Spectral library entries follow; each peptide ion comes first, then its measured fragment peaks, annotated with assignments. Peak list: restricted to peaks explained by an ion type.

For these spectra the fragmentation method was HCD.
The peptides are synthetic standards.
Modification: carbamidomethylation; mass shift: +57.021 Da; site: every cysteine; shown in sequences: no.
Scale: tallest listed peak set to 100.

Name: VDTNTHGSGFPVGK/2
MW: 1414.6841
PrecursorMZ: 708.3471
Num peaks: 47
129.102 7 y(1)-H2O
130.086 3 y(1)-NH3
147.112 8 y(1)
186.123 7 y(2)-H2O
204.134 48 y(2)
215.102 5 b(2)
216.097 2 internal TN
254.149 2 internal PVG
303.202 6 y(3)
316.149 2 b(3)
382.244 3 y(4)-H2O
400.254 57 y(4)
430.193 4 b(4)
443.230 7 y(9)(2+)
493.754 6 y(10)(2+)
513.230 6 b(5)-H2O
531.240 7 b(5)
547.322 4 y(5)
550.776 8 y(11)(2+)
557.251 7 b(11)(2+)
592.296 7 y(12)-H2O(2+)
601.300 100 y(12)(2+)
604.344 6 y(6)
635.295 2 b(13)(2+)
640.303 5 a(6)
649.810 3 y(13)-H2O(2+)
650.290 6 b(6)-H2O
658.813 22 y(13)(2+)
668.298 19 b(6)
691.378 8 y(7)
699.342 84 precursor-H2O(2+)
725.321 8 b(7)
748.397 40 y(8)
812.350 5 b(8)
869.371 6 b(9)
885.455 29 y(9)
986.502 13 y(10)
988.445 7 a(10)
998.434 5 b(10)-H2O
999.418 3 b(10)-NH3
1016.440 58 b(10)
1100.540 4 y(11)
1113.493 4 b(11)
1184.562 4 y(12)-NH3
1201.589 3 y(12)
1212.560 33 b(12)
1269.579 8 b(13)
Match probability: 99%

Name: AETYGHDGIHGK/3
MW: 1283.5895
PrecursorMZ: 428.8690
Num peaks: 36
110.071 4 H immonium
129.102 3 y(1)-H2O
136.075 3 Y immonium
147.113 2 y(1)
173.092 51 a(2)
186.123 2 y(2)-H2O
195.087 3 internal GH
201.086 31 b(2)
204.134 14 y(2)
237.123 20 internal TY-CO
256.152 1 y(5)(2+)
265.117 4 internal TY
284.123 1 b(3)-H2O
302.133 2 b(3)
310.114 1 internal GHD
322.139 1 internal TYG
323.182 1 y(3)-H2O
341.192 9 y(3)
362.176 1 y(10)(3+)
382.195 10 y(7)(2+)
401.700 3 y(8)-H2O(2+)
410.705 28 y(8)(2+)
422.866 12 precursor-H2O(3+)
459.197 2 internal TYGH
483.231 3 y(9)-H2O(2+)
492.237 26 y(9)(2+)
511.297 8 y(5)
533.756 13 y(10)-H2O(2+)
542.761 100 y(10)(2+)
598.277 23 y(11)-H2O(2+)
607.282 17 y(11)(2+)
626.324 11 y(6)
763.383 4 y(7)
802.394 1 y(8)-H2O
820.404 17 y(8)
983.467 1 y(9)
Match probability: 99%

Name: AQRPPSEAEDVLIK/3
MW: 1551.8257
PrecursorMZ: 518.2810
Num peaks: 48
130.086 3 y(1)-NH3
147.113 10 y(1)
173.092 2 internal EA-CO
183.076 11 b(2)-NH3
200.102 16 b(2)
201.086 3 internal EA
260.196 8 y(2)
275.658 4 b(5)(2+)
310.168 4 b(6)-H2O(2+)
310.659 2 b(6)-NH3(2+)
319.173 11 b(6)(2+)
356.203 13 b(3)
373.280 7 y(3)
374.689 11 b(7)-H2O(2+)
375.183 4 b(7)-NH3(2+)
383.695 22 b(7)(2+)
394.231 10 y(7)(2+)
410.211 7 b(8)-H2O(2+)
410.699 5 b(8)-NH3(2+)
419.213 17 b(8)(2+)
438.244 2 internal RPPS
453.255 3 b(4)
472.348 9 y(4)
483.735 6 b(9)(2+)
494.602 3 y(13)(3+)
494.935 4 y(13)(3+) M+1
512.278 30 precursor-H2O(3+)
512.609 41 precursor-NH3(3+)
541.248 6 b(10)(2+)
587.375 22 y(5)
590.316 3 y(11)-H2O(2+)
590.779 7 b(11)(2+)
599.320 19 y(11)(2+)
619.329 4 b(6)-H2O
637.340 10 b(6)
647.323 4 b(12)(2+)
668.365 15 y(12)-H2O(2+)
677.370 100 y(12)(2+)
716.417 33 y(6)
732.395 6 y(13)-H2O(2+)
732.888 23 y(13)-NH3(2+)
741.400 30 y(13)(2+)
749.357 2 b(7)-NH3
766.382 18 b(7)
787.454 36 y(7)
837.420 5 b(8)
916.496 12 y(8)
1003.529 6 y(9)
Match probability: 99%

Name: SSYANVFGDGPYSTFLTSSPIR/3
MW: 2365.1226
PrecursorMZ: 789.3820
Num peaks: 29
120.081 29 F immonium
136.076 22 Y immonium
320.124 17 b(3)-H2O
338.135 18 b(3)
349.151 7 internal YAN
385.255 9 y(3)
409.171 11 b(4)
505.205 9 b(5)-H2O
506.187 9 b(5)-NH3
541.310 9 y(5)-H2O
594.292 7 a(6)
605.256 25 b(6)-NH3
622.282 49 b(6)
660.368 100 y(6)
713.371 13 y(13)(2+)
752.325 13 b(7)-NH3
769.355 10 b(7)
773.452 84 y(7)
799.396 14 y(15)(2+)
799.897 19 y(15)(2+) M+1
863.925 14 y(16)-H2O(2+)
864.426 31 y(16)-NH3(2+)
872.932 75 y(16)(2+)
920.518 27 y(8)
979.484 14 y(18)(2+)
1021.570 10 y(9)
1108.604 15 y(10)
1258.538 7 b(12)
1428.594 10 b(14)-H2O
Match probability: 99%